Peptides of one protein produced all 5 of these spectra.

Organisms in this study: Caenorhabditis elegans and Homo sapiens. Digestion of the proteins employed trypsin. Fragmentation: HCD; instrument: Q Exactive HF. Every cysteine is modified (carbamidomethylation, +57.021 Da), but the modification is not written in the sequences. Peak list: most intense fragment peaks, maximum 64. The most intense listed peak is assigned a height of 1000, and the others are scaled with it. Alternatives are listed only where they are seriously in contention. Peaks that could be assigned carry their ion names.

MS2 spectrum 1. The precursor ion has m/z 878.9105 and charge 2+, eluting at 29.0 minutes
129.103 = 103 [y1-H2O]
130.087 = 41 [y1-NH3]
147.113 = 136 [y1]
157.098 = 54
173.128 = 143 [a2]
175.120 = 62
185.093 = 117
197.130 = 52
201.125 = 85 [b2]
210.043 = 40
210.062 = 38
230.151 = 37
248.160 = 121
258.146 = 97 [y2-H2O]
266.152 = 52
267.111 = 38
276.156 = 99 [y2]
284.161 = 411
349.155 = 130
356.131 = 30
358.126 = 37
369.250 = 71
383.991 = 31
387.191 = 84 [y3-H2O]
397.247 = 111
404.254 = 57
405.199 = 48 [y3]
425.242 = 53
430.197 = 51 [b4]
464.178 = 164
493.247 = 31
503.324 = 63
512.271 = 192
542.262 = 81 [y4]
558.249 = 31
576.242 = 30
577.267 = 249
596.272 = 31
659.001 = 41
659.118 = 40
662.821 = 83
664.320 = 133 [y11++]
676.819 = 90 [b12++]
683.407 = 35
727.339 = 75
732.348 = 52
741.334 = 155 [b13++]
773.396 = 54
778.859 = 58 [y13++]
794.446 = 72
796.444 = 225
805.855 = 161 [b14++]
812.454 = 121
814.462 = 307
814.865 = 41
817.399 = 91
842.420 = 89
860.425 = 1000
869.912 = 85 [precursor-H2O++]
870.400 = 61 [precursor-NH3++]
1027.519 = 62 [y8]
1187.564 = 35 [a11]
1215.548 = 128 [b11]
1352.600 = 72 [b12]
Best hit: SLNDANDRLSEHEEK, probability 99%

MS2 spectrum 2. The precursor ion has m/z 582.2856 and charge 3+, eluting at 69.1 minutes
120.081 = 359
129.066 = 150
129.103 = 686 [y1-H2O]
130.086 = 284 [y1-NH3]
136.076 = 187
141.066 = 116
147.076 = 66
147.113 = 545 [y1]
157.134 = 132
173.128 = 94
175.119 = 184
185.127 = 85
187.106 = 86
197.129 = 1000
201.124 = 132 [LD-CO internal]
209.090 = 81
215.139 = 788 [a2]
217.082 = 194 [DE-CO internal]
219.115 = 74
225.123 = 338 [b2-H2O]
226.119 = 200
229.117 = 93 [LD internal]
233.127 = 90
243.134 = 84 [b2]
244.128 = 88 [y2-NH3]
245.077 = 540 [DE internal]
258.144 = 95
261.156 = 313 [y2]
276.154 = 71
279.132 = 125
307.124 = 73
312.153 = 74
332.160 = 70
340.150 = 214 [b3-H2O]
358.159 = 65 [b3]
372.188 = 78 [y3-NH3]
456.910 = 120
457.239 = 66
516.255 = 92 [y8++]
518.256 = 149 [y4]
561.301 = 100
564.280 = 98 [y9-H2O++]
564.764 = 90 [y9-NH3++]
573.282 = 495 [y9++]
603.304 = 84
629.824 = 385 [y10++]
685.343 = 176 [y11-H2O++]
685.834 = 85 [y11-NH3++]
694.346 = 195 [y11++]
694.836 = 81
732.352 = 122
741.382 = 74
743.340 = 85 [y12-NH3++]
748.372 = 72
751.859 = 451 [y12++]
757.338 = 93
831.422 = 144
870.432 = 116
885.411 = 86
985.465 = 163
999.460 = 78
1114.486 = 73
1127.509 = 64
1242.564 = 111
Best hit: ELDELNERLDEQNK, probability 99%

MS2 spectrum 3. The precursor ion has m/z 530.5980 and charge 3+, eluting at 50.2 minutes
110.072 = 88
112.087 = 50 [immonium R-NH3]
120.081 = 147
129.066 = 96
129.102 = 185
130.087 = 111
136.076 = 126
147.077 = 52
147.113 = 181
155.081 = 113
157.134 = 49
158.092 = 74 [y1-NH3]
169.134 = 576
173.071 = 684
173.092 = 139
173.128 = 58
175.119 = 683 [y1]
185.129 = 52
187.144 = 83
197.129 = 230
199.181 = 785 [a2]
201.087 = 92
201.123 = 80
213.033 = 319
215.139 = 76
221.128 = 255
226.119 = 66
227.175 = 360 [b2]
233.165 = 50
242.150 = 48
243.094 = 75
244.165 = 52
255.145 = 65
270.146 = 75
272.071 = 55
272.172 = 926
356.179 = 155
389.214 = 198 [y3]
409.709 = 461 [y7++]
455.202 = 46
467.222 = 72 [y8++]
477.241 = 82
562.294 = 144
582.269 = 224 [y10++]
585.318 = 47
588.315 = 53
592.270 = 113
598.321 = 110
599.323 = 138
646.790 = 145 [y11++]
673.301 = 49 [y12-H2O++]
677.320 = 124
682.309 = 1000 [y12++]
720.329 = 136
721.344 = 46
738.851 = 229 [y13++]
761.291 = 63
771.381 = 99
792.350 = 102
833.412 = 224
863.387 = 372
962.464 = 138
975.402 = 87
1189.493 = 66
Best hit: LLAETEDARSDVDR, probability 99%

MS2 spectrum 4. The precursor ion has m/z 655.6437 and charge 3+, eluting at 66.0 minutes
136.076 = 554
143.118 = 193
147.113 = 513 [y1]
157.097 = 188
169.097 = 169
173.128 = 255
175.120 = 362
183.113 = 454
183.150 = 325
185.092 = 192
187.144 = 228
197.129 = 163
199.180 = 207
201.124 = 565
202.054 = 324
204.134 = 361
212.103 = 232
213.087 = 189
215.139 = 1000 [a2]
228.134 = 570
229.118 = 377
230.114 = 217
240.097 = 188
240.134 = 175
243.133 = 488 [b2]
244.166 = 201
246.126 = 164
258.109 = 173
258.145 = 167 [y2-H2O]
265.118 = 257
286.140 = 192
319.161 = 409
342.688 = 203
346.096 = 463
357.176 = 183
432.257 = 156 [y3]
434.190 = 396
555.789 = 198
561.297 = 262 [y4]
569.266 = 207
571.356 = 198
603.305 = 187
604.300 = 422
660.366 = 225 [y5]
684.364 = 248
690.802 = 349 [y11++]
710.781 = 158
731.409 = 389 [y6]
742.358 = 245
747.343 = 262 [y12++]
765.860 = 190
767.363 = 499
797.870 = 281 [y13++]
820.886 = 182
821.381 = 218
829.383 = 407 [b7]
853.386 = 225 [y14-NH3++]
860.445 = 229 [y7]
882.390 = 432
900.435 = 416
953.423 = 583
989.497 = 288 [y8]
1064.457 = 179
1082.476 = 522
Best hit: LEQTLDEM[Oxidation]EEAVEREK, probability 99%

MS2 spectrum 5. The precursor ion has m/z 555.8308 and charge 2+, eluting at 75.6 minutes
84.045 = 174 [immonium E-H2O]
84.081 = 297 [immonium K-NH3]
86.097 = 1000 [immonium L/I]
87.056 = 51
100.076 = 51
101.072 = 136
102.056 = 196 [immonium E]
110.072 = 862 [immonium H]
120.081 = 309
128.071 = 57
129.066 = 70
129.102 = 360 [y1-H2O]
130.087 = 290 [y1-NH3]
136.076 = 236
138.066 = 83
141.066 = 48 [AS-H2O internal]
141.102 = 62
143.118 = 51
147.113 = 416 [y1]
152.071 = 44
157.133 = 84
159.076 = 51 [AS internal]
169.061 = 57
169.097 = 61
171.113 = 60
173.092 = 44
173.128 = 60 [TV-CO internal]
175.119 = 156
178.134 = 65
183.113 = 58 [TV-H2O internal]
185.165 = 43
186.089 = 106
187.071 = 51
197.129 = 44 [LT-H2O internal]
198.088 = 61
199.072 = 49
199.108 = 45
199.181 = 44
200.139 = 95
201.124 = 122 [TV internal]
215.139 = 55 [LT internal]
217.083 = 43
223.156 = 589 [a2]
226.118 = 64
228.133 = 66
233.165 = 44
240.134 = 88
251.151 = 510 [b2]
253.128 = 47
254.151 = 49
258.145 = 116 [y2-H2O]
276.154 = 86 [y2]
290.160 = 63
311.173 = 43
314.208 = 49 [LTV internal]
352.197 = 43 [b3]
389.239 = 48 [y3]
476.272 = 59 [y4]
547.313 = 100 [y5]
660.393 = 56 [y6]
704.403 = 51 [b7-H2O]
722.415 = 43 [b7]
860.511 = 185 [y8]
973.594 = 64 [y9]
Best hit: HLTVIASLEK, probability 99%

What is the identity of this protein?
Myosin-1 (myo-1, P02567, Caenorhabditis elegans).